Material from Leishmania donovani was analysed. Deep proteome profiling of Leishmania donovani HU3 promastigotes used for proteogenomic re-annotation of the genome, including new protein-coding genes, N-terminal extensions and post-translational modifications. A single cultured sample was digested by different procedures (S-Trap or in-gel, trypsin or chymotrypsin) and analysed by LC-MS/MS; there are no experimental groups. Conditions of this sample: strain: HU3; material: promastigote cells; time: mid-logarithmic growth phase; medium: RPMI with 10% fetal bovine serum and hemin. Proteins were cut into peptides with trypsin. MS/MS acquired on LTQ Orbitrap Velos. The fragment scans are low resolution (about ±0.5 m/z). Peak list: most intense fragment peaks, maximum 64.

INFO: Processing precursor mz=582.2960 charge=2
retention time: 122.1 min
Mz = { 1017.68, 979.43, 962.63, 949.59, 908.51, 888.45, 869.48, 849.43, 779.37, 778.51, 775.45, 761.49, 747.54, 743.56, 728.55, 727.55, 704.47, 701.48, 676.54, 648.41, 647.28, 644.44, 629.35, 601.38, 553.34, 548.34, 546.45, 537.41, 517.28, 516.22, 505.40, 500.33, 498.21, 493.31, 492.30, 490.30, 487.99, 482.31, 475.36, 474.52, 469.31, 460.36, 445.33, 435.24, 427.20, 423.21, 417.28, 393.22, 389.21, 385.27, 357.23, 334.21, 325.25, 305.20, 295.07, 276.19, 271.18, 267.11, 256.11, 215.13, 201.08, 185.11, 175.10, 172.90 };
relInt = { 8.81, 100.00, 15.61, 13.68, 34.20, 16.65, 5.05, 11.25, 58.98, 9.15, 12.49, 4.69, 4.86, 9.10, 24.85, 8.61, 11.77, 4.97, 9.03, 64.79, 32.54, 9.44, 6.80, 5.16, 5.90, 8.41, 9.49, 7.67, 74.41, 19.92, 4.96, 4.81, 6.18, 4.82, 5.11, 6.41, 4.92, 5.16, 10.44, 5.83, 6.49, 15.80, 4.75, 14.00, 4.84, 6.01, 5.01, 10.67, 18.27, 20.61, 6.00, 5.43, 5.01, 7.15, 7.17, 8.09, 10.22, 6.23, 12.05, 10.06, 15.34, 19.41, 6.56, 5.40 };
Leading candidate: ALAEMMGAIEK (prob. 0.99)
PTMs: none | Elemental formula: C49H86N12O16S2 | Calculated monoisotopic mass: 1162.5726 Da | Error: +4.1 ppm | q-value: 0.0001 | Species: Leishmania donovani
Interpreted peaks: 185.11: b2, 256.11: b3, 276.19: y2, 357.23: a4, 385.27: b4, 389.21: y3, 460.36: y4, 490.30: y9 2+, 498.21: b5-H2O, 500.33: y5-NH3, 516.22: b5, 517.28: y5, 629.35: b6-H2O, 647.28: b6, 648.41: y6, 761.49: y7-H2O, 775.45: b8, 779.37: y7, 888.45: b9, 908.51: y8, 979.43: y9